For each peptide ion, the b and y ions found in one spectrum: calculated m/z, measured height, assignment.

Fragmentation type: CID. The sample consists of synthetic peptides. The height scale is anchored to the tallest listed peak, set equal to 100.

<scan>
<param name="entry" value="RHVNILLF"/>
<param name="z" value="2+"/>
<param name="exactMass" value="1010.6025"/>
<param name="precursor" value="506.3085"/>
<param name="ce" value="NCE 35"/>
<mz>166.086 279.170 294.167 310.685 367.227 392.254 393.236 423.769 428.258 619.381 620.363 733.447 846.531</mz>
<rel_int>6 14 2 4 40 3 3 100 37 1 11 36 11</rel_int>
<assignment>"y1" "y2" "b2" "b5++" "b6++" "y3" "b3" "b7++" "y7++" "y5" "b5" "b6" "b7"</assignment>
</scan>

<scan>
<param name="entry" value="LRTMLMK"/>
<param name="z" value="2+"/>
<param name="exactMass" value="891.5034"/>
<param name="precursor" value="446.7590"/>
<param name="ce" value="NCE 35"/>
<mz>147.113 261.643 270.192 278.153 390.217 391.237 502.281 615.365 623.326 746.405</mz>
<rel_int>15 1 4 15 2 4 8 59 7 100</rel_int>
<assignment>"y1" "y4++" "b2" "y2" "y6++" "y3" "b4" "b5" "y5" "b6"</assignment>
</scan>

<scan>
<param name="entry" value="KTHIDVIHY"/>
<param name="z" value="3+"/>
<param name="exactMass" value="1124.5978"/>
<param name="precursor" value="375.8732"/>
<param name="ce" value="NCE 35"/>
<mz>184.108 230.150 266.150 298.164 319.140 323.663 347.698 367.209 404.240 432.224 448.735 472.769 480.293 499.259 531.293 595.320 646.320 694.388 759.404 807.472</mz>
<rel_int>5 11 1 7 32 11 3 8 4 28 7 100 1 84 58 3 80 3 15 8</rel_int>
<assignment>"b3++" "b2" "y4++" "b5++" "y2" "y5++" "b6++" "b3" "b7++" "y3" "y7++" "b8++" "b4" "y8++" "y4" "b5" "y5" "b6" "y6" "b7"</assignment>
</scan>

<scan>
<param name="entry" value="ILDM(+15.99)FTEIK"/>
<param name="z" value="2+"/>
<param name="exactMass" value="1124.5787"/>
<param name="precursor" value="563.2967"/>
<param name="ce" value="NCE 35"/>
<mz>227.175 260.197 342.202 389.239 392.699 450.213 489.238 490.287 506.755 636.306 637.356 737.354 784.391 866.396 899.418 979.480 1012.502</mz>
<rel_int>19 10 3 6 2 11 7 15 20 4 10 2 10 12 100 7 10</rel_int>
<assignment>"b2" "y2" "b3" "y3" "y6++" "y7++" "b4" "y4" "y8++" "b5" "y5" "b6" "y6" "b7" "y7" "b8" "y8"</assignment>
</scan>

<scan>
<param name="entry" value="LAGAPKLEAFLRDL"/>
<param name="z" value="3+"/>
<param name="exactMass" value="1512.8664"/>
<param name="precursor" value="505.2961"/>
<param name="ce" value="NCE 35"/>
<mz>185.128 242.150 313.187 332.195 367.713 390.734 403.230 426.253 516.314 601.351 634.380 636.869 651.419 663.382 665.380 691.893 700.898 734.420 780.461 851.499</mz>
<rel_int>9 3 5 3 2 2 3 2 5 22 2 1 2 3 100 2 29 2 1 2</rel_int>
<assignment>"b2" "b3" "b4" "y5++" "y6++" "b8++" "y3" "b9++" "y4" "y10++" "b12++" "y11++" "b7" "y5" "y12++" "b13++" "y13++" "y6" "b8" "b9"</assignment>
</scan>

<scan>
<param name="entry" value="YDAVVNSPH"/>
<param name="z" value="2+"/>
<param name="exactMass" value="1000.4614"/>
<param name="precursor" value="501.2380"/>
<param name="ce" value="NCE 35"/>
<mz>156.077 227.606 253.130 279.098 340.162 350.135 362.193 419.706 449.203 454.204 548.271 553.273 652.341 662.314 723.378 749.346 838.405 846.399</mz>
<rel_int>19 2 5 31 9 27 5 6 50 37 18 100 31 5 48 3 5 17</rel_int>
<assignment>"y1" "y4++" "y2" "b2" "y3" "b3" "y7++" "y8++" "b4" "y4" "b5" "y5" "y6" "b6" "y7" "b7" "y8" "b8"</assignment>
</scan>

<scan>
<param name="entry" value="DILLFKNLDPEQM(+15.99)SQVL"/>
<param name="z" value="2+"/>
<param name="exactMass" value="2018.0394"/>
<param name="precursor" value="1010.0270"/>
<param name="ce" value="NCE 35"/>
<mz>342.202 446.261 455.286 593.296 602.355 721.355 730.450 782.887 787.400 830.916 839.429 844.493 894.945 895.971 944.480 947.450 952.514 957.577 1062.477 1072.604 1169.656 1175.561 1289.604 1298.699 1417.699 1426.758 1564.768 1573.793 1660.825</mz>
<rel_int>4 1 4 2 8 5 3 1 3 5 8 6 17 6 86 88 1 31 26 100 1 2 9 10 5 6 4 5 3</rel_int>
<assignment>"b3" "y4" "b4" "y5" "b5" "y6" "b6" "y13++" "b13++" "b14++" "y14++" "b7" "b15++" "y15++" "b16++" "y8" "y16++" "b8" "y9" "b9" "b10" "y10" "y11" "b11" "y12" "b12" "y13" "b13" "b14"</assignment>
</scan>

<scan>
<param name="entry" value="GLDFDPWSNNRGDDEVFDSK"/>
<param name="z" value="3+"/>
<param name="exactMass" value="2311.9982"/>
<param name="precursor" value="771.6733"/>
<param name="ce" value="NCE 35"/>
<mz>234.145 286.140 433.208 548.235 641.289 698.310 724.351 741.826 831.367 834.866 883.392 940.906 1011.427 1014.440 1032.442 1040.438 1071.954</mz>
<rel_int>1 6 3 13 2 3 1 8 2 4 100 39 1 30 1 7 59</rel_int>
<assignment>"y2" "b3" "b4" "b5" "y11++" "y12++" "y6" "y13++" "b7" "y14++" "y15++" "y16++" "y9" "y17++" "b9" "b18++" "y18++"</assignment>
</scan>

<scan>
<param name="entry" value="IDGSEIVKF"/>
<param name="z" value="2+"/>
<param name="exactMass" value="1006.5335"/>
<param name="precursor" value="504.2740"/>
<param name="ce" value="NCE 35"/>
<mz>166.086 229.118 253.670 286.140 294.181 373.172 390.219 393.250 421.735 447.732 615.298 635.376 714.367 722.408 842.462</mz>
<rel_int>46 1 2 4 46 2 2 9 49 3 18 7 100 5 77</rel_int>
<assignment>"y1" "b2" "y4++" "b3" "y2" "b4" "y7++" "y3" "b8++" "y8++" "b6" "y5" "b7" "y6" "b8"</assignment>
</scan>

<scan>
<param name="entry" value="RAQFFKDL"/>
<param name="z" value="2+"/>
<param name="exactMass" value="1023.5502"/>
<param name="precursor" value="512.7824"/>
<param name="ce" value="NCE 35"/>
<mz>247.129 325.674 356.204 375.224 389.722 399.213 434.732 447.235 503.272 650.341 669.361 778.436 797.419 893.463</mz>
<rel_int>5 2 4 4 2 6 2 100 26 35 3 21 4 2</rel_int>
<assignment>"y2" "b5++" "b3" "y3" "b6++" "y6++" "y7++" "b7++" "b4" "b5" "y5" "b6" "y6" "b7"</assignment>
</scan>